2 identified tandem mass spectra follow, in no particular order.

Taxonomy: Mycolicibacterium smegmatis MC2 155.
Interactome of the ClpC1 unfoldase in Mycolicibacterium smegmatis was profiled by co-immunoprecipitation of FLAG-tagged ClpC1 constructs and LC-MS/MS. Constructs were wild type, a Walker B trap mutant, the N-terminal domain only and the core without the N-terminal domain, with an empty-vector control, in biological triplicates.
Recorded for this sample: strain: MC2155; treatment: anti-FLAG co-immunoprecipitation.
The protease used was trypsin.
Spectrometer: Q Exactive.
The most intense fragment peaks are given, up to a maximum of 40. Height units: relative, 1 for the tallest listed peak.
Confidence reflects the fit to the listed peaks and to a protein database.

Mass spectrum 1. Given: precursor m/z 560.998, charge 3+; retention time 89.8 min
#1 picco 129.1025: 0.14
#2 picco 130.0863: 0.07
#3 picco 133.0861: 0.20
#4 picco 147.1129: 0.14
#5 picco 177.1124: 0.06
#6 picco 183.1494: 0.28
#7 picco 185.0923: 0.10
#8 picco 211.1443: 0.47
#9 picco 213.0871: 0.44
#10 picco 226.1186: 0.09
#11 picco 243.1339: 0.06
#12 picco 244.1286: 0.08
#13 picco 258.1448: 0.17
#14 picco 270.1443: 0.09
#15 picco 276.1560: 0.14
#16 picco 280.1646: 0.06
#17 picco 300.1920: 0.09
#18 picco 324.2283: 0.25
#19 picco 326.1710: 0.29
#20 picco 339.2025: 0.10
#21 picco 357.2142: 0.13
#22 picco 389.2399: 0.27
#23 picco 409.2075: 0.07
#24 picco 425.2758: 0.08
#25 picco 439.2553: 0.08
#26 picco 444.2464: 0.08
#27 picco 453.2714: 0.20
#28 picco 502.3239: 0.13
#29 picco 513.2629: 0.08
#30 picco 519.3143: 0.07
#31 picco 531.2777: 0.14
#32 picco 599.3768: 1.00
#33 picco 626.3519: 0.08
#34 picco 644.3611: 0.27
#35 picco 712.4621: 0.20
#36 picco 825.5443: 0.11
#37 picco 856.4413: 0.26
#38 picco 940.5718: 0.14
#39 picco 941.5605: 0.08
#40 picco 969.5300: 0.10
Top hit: DKISSLPDLLPLLEK (0.99)
Ions assigned: y1 (147.1129) | y2 (276.1560) | y3 (389.2399) | y4 (502.3239) | y5 (599.3768) | y5^2 (300.1920) | y6 (712.4621) | y7 (825.5443) | y8 (940.5718) | y9^2 (519.3143) | b2 (244.1286) | b3 (357.2142) | b4 (444.2464) | b5 (531.2777) | b6 (644.3611) | b8 (856.4413) | b9 (969.5300) | y1-18 (129.1025) | y1-17 (130.0863) | y2-18 (258.1448) | b2-18 (226.1186) | b3-18 (339.2025) | b5-18 (513.2629) | b6-18 (626.3519) | internal-LP-28 (183.1494) | internal-PD-28 (185.0923) | internal-LP (211.1443) | internal-PD (213.0871) | internal-LE (243.1339) | internal-LLP (324.2283) | internal-LPD (326.1710) | internal-LPDL (439.2553) | internal-PLLE (453.2714)

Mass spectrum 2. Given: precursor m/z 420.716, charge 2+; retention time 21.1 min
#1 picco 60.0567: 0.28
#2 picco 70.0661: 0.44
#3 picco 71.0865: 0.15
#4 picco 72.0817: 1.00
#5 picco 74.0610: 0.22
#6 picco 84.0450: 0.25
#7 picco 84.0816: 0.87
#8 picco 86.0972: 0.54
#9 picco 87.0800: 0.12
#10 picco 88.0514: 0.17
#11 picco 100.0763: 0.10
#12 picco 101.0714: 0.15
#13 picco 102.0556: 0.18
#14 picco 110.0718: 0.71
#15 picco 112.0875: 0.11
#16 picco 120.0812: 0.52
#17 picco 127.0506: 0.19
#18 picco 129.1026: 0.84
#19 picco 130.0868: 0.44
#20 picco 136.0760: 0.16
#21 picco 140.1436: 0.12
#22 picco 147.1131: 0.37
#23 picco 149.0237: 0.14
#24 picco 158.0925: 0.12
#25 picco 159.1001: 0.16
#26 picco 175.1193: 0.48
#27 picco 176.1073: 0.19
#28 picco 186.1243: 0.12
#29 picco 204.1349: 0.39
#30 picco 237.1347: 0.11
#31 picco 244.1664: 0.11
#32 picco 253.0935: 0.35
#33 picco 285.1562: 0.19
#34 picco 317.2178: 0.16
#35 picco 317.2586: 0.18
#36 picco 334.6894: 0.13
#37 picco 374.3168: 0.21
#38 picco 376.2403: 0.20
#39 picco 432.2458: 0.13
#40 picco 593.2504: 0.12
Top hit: GDVHDIGK (0.99)
Ions assigned: y1 (147.1131) | y2 (204.1349) | y3 (317.2178) | y4 (432.2458) | y5^2 (285.1562) | y6^2 (334.6894) | y1-18 (129.1026) | y1-17 (130.0868) | y2-18 (186.1243) | immonium V (72.0817) | immonium K-17 (84.0816) | immonium L/I (86.0972) | immonium H (110.0718)